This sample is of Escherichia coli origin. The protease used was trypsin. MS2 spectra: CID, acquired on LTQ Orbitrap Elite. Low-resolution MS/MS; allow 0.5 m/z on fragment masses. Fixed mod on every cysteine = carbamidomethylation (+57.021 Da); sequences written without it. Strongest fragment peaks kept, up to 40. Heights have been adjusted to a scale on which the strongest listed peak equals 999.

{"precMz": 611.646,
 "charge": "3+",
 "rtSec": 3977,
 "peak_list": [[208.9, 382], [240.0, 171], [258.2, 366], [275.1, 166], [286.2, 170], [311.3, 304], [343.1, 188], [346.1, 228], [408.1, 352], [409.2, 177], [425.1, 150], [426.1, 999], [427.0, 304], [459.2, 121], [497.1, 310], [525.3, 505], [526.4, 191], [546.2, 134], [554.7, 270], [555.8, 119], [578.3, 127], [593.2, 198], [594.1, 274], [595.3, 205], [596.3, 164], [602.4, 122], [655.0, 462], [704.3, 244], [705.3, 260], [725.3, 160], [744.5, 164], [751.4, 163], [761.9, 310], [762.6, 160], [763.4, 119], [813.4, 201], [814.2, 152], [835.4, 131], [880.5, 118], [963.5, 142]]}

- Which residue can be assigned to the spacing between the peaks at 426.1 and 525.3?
  gap=99.2; residue=valine (V); residue mass=99.1

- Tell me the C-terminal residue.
  Lysine, symbol K.

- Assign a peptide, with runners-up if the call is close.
  (pyro)-QAKDVAESDRGFSLAQK
Est. probability: 99%

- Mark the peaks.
  426.1 b4
525.3 b5
655.0 y12^2
408.1 b4-H2O
761.9 y14^2
311.3 b3
427.0 b4 M+1
554.7 y10^2
704.3 y13^2
346.1 y3
526.4 b5 M+1
275.1 y2
744.5 b14^2
725.3 b7
546.2 y5
578.3 b6-H2O
459.2 y4